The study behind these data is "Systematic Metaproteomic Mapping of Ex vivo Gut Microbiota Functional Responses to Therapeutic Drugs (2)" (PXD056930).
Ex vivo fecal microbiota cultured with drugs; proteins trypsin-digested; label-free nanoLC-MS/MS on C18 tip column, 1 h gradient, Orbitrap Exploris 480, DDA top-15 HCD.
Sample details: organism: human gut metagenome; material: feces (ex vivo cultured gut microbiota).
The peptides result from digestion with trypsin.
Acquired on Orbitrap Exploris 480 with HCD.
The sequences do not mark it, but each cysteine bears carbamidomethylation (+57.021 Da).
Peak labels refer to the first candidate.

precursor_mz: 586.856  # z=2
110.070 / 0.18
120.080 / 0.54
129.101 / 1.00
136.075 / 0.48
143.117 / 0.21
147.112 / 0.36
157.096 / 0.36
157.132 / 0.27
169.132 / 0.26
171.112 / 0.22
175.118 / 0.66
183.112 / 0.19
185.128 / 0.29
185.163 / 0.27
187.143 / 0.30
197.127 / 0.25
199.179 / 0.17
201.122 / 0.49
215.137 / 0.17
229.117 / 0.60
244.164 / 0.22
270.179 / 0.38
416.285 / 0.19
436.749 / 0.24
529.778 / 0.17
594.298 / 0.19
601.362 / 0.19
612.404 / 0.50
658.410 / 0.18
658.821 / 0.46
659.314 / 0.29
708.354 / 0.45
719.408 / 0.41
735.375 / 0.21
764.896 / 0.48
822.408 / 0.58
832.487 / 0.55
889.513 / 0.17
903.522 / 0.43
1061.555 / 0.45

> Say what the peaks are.
129.101 is a2 | 136.075 is imm(Y) | 147.112 is y1 | 157.096 is b2 | 270.179 is b3 | 416.285 is y4 | 612.404 is y6 | 832.487 is y8 | 903.522 is y9

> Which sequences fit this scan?
GVLAGYPVVGLK
Est. probability: 0.99

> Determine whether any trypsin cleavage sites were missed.
No site was missed.

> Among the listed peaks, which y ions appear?
y1, y4, y6, y8 and y9.